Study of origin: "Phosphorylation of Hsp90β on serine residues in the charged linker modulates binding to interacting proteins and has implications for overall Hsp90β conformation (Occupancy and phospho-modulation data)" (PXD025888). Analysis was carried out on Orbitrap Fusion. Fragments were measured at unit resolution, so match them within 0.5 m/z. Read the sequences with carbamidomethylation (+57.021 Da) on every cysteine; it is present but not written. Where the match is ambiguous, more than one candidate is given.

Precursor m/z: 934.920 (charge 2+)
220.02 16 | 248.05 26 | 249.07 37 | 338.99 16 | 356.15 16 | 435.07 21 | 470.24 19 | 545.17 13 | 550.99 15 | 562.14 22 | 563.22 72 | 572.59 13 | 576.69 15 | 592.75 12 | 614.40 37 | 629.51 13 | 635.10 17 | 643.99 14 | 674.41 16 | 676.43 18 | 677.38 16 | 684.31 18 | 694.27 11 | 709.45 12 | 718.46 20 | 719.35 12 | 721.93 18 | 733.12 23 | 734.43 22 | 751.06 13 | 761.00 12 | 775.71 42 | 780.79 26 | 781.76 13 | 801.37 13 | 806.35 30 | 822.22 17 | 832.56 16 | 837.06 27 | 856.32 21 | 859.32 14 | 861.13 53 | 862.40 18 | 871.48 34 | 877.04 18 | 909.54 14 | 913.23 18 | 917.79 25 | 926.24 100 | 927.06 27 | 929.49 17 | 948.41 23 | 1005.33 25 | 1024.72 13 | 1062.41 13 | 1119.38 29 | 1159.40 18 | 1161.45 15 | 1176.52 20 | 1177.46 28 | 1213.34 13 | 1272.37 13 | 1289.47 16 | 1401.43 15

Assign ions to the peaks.
y_3 +NSK(+8): 356.15
y_4 +N: 470.24
y_9: 861.13
y_10 +S: 948.41
y_11 +G: 1005.33
y_12 +G: 1062.41
y_13 +G: 1119.38
y_14 +G: 1176.52
y_15 +L: 1289.47
y_16^2 +Q: 709.45
y_14-NH3: 1159.40
b_2-H2O: 248.05
b_2-NH3: 249.07
b_4-NH3: 435.07
b_5-H2O: 562.14
b_5-NH3: 563.22
b_14-H2O: 1161.45
prec-H2O^2: 926.24

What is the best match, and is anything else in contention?
QHGEQLGGGGSGGGGYNNSK(+8) 99%